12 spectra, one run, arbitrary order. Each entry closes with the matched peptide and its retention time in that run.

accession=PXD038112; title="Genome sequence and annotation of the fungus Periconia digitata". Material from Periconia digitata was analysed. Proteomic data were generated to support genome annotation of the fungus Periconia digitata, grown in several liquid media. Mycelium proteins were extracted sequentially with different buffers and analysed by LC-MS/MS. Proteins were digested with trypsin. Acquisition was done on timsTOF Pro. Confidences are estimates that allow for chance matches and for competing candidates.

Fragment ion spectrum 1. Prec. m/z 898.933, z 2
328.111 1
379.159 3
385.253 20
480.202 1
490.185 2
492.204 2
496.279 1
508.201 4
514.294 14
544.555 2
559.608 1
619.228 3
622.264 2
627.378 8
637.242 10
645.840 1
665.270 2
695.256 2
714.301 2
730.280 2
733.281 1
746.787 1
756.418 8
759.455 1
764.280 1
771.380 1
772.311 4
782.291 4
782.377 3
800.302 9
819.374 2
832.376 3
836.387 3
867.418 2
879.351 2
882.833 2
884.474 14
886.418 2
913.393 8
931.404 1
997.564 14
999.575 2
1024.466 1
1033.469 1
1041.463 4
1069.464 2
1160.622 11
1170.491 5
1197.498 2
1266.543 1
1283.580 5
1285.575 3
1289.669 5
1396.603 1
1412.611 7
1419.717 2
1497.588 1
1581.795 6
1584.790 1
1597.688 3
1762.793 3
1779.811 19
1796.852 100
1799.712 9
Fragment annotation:
385.253  y3+ +PIR
514.294  y4+ +E
627.378  y5+ +L
756.418  y6+ +E
884.474  y7+ +Q
997.564  y8+ +L
1160.622  y9+ +Y
1289.669  y10+ +E
1581.795  y12+ +YE
379.159  b3+ +SQY
508.201  b4+ +E
637.242  b5+ +E
800.302  b6+ +Y
913.393  b7+ +L
1041.463  b8+ +Q
1170.491  b9+ +E
1283.580  b10+ +L
1412.611  b11+ +E
496.279  y4-H2O+
782.377  y12-H2O++
490.185  b4-H2O+
619.228  b5-H2O+
782.291  b6-H2O+
1266.543  b10-NH3+
480.202  a4+
772.311  a6+
1796.852  precursor+
Assignment: SQYEEYLQELEPIR
Certainty: 99%
Recorded at 35.3 min

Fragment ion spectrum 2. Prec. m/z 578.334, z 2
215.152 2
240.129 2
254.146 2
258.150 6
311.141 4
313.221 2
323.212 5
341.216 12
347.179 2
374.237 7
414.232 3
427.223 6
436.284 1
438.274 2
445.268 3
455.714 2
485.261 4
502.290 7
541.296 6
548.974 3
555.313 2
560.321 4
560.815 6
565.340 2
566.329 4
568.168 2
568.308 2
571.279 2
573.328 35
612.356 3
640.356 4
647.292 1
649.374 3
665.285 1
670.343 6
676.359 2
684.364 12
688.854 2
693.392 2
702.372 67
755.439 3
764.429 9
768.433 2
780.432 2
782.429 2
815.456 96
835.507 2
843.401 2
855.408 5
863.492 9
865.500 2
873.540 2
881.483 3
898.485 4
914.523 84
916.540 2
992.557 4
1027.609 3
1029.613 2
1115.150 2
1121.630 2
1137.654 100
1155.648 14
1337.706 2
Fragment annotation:
374.237  y3+ +VQK
445.268  y4+ +A
502.290  y5+ +G
573.328  y6+ +A
702.372  y7+ +E
815.456  y8+ +L
914.523  y9+ +V
1027.609  y10+ +L
341.216  b3+ +QLV
782.429  b8+
485.261  y5-NH3+
684.364  y7-H2O+
436.284  b4-H2O+
693.392  b7-H2O+
764.429  b8-H2O+
863.492  b9-H2O+
313.221  a3+
Assignment: QLVLEAGAVQK
Certainty: 99%
Recorded at 20.6 min

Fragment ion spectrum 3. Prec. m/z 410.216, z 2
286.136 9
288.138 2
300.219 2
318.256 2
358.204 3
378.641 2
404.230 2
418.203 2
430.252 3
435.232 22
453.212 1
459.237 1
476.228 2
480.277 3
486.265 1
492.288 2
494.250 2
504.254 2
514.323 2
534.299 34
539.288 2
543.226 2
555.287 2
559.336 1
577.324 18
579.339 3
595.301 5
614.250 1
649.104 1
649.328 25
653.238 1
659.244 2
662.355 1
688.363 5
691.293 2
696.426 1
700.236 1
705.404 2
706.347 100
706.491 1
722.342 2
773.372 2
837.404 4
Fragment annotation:
435.232  y3+ +PYR
534.299  y4+ +V
649.328  y5+ +D
706.347  y6+ +G
286.136  b3+ +LGD
418.203  y3-NH3+
Assignment: LGDVPYR
Certainty: 99%
Recorded at 14.5 min

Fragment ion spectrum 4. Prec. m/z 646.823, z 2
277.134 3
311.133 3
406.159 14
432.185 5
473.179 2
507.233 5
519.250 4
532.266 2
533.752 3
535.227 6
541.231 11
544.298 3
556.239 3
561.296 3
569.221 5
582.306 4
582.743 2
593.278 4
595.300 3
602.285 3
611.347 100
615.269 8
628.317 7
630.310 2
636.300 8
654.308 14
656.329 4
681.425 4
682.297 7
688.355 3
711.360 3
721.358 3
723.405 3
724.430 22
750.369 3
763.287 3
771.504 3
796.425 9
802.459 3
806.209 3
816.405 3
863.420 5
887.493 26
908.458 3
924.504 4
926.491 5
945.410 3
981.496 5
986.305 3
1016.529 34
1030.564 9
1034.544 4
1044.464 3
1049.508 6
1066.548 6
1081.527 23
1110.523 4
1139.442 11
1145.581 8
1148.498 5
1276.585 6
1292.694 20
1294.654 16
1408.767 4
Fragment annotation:
611.347  y5+
724.430  y6+ +L
887.493  y7+ +Y
1016.529  y8+ +E
1145.581  y9+ +E
406.159  b3+ +FEE
569.221  b4+ +Y
682.297  b5+ +L
654.308  a5+
Assignment: FEEYLPEPIR
Certainty: 99%
Recorded at 30.6 min

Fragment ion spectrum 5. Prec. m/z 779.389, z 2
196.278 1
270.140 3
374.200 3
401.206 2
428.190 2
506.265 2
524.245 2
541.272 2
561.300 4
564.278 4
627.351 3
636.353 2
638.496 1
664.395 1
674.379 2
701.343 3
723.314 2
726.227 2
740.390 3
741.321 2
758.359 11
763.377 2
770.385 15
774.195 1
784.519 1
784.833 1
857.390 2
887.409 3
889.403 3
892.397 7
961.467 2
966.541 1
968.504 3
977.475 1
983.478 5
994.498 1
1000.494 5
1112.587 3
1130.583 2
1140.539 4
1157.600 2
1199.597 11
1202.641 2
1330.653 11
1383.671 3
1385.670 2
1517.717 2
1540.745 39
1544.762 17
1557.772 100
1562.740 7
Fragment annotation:
564.278  y4+
701.343  y5+ +H
758.359  y6+ +G
1112.587  y9+ +ILQ
1199.597  y10+ +S
1330.653  y11+ +M
994.498  b9+
1157.600  b10+ +Y
1383.671  b12+ +PE
741.321  y6-NH3+
428.190  b4-H2O+
541.272  b5-H2O+
977.475  b9-NH3+
1140.539  b10-NH3+
770.385  precursor-H2O++
Assignment: QVMSILQGHYPER
Certainty: 99%
Recorded at 24.2 min

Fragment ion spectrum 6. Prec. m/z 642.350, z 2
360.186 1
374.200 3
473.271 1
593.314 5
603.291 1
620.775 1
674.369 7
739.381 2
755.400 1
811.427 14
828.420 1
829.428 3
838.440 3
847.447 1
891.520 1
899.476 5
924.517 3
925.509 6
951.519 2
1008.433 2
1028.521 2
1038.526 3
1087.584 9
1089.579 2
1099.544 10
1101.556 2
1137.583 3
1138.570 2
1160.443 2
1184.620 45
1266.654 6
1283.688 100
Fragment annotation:
674.369  y6+
811.427  y7+ +H
924.517  y8+ +I
1087.584  y9+ +Y
1184.620  y10+ +P
360.186  b3+ +VPY
473.271  b4+ +I
739.381  b6+ +HE
838.440  b7+ +V
951.519  b8+ +L
1137.583  b10+ +AD
1283.688  precursor+
Assignment: VPYIHEVLADK
Certainty: 99%
Recorded at 23.3 min

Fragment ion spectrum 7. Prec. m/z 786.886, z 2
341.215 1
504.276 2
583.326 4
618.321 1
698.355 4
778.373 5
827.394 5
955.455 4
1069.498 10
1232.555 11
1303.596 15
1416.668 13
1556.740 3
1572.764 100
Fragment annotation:
583.326  y5+
698.355  y6+ +D
827.394  y7+ +E
955.455  y8+ +Q
1069.498  y9+ +N
1232.555  y10+ +Y
1303.596  y11+ +A
1416.668  y12+ +I
341.215  b4+
504.276  b5+ +Y
618.321  b6+ +N
778.373  precursor-NH3++
1572.764  precursor+
Assignment: GVIAYNQEDGTIHR
Certainty: 99%
Recorded at 15.2 min

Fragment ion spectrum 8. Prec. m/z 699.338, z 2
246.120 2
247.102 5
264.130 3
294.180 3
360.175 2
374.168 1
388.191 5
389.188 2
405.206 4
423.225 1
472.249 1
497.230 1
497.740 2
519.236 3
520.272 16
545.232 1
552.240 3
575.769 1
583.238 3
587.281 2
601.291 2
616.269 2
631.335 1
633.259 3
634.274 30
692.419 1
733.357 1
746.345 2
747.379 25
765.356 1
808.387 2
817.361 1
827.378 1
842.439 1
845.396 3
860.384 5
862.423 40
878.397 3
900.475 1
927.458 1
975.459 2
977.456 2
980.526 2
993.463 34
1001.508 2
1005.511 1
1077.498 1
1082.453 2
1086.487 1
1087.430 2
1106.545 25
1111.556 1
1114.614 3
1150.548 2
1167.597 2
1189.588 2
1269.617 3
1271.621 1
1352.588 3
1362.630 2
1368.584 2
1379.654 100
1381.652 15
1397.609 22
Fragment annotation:
294.180  y2+ +FK
423.225  y3+ +E
520.272  y4+ +P
862.423  y7+ +DLN
993.463  y8+ +M
497.230  y8++
1106.545  y9+ +I
1269.617  y10+ +Y
405.206  b3+ +QYI
878.397  b7+
975.459  b8+ +P
845.396  y7-NH3+
388.191  b3-NH3+
519.236  b4-NH3+
633.259  b5-H2O+
746.345  b6-H2O+
860.384  b7-H2O+
1086.487  b9-H2O+
264.130  a2+
374.168  internal-PEF
Assignment: QYIMDLNPEFK
Certainty: 99%
Recorded at 32.3 min

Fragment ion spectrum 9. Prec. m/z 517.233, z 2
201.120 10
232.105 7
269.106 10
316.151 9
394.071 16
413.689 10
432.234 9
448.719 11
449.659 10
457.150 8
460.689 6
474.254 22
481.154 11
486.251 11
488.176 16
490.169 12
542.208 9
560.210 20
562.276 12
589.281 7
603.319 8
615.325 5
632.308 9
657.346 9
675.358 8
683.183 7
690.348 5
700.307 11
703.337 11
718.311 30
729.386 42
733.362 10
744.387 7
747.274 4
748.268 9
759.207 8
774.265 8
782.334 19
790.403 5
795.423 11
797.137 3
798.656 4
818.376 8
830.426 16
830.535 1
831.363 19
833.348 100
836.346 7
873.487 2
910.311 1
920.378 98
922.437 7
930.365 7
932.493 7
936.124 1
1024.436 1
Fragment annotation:
474.254  y4+
589.281  y5+ +D
718.311  y6+ +E
833.348  y7+ +D
920.378  y8+ +S
460.689  y8++
201.120  b2+ +LS
316.151  b3+ +D
560.210  b5+ +ED
700.307  y6-H2O+
542.208  b5-H2O+
Assignment: LSDEDPETK
Certainty: 99%
Recorded at 6.8 min

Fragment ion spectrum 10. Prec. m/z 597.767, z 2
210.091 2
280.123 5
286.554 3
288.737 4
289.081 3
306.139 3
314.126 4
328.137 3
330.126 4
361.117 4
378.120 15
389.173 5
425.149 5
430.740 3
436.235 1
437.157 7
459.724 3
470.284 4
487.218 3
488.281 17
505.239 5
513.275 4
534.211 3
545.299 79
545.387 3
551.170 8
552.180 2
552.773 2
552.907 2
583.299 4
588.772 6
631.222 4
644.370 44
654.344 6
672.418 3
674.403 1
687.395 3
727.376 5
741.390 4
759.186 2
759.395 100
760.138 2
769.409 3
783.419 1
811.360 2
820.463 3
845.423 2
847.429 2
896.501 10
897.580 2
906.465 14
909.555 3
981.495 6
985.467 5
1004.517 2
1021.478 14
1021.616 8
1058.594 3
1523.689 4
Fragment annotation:
488.281  y4+
545.299  y5+ +G
644.370  y6+ +V
759.395  y7+ +D
906.465  y8+ +F
1021.478  y9+ +D
289.081  b2+ +[Acetyl]-MD
551.170  b4+ +FD
741.390  y7-H2O+
588.772  precursor-H2O++
Assignment: [Acetyl]-MDFDVGDVVR
Certainty: 99%
Recorded at 38.7 min

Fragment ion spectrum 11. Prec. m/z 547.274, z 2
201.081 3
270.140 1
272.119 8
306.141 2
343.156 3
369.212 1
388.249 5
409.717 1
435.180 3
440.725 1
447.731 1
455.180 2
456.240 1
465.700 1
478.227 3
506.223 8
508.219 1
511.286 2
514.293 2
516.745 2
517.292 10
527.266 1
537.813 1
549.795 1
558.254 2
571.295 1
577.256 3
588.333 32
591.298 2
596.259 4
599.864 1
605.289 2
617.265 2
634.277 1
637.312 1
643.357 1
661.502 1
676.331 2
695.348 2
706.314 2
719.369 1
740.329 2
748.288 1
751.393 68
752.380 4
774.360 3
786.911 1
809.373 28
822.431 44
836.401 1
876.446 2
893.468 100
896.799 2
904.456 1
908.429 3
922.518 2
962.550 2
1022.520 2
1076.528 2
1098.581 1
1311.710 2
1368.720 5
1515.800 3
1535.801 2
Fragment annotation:
388.249  y3+ +IQK
517.292  y4+ +E
588.333  y5+ +A
751.393  y6+ +Y
822.431  y7+ +A
893.468  y8+ +A
1022.520  y9+ +E
272.119  b3+ +AEA
343.156  b4+ +A
506.223  b5+ +Y
577.256  b6+ +A
706.314  b7+ +E
571.295  y5-NH3+
876.446  y8-NH3+
478.227  a5+
306.141  internal-AAY
Assignment: AEAAYAEIQK
Certainty: 99%
Recorded at 12.8 min

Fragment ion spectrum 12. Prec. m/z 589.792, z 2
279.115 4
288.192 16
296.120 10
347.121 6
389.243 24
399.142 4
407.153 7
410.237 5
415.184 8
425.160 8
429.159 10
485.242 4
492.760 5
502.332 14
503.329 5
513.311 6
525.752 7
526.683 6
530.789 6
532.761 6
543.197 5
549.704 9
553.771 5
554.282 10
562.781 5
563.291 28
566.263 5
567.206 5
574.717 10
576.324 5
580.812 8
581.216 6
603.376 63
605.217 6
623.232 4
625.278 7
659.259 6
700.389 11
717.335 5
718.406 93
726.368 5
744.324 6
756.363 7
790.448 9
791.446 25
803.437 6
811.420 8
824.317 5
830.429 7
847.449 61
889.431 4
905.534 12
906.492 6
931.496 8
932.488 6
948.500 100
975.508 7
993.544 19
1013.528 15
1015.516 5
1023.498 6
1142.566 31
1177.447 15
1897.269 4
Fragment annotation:
389.243  y3+ +TIR
502.332  y4+ +I
603.376  y5+ +T
718.406  y6+ +D
847.449  y7+ +E
948.500  y8+ +T
700.389  y6-H2O+
830.429  y7-NH3+
659.259  b6-H2O+
Assignment: ETTEDTITIR
Certainty: 99%
Recorded at 17.5 min